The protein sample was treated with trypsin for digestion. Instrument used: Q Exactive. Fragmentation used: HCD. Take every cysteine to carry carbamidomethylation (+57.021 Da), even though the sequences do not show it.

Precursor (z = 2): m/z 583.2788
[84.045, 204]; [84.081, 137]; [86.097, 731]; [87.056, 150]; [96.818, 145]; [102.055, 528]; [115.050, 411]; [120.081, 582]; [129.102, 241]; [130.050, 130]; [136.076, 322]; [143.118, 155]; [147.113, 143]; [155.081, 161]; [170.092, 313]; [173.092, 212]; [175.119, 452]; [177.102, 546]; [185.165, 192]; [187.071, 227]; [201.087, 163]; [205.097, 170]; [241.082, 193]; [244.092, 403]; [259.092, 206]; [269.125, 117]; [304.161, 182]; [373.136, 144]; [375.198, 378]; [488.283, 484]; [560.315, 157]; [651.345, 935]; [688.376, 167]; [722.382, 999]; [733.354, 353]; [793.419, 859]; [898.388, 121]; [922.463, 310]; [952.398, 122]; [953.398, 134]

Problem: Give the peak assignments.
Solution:
84.045  imm E-H2O
86.097  imm L/I
87.056  a2
102.055  imm E
115.050  b2
136.076  imm Y
173.092  internal EA-CO
175.119  y1
187.071  internal GE
201.087  internal EA
241.082  internal EE-H2O
244.092  b3
259.092  internal EE
304.161  y2
373.136  b4
375.198  y3
488.283  y4
651.345  y5
722.382  y6
793.419  y7
922.463  y8

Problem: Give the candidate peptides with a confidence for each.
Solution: {"GGEEAAYLAER": "secure, 99%"}

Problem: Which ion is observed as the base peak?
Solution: m/z 722.382, ion y6, the last 6 residues (AYLAER), charge 1+.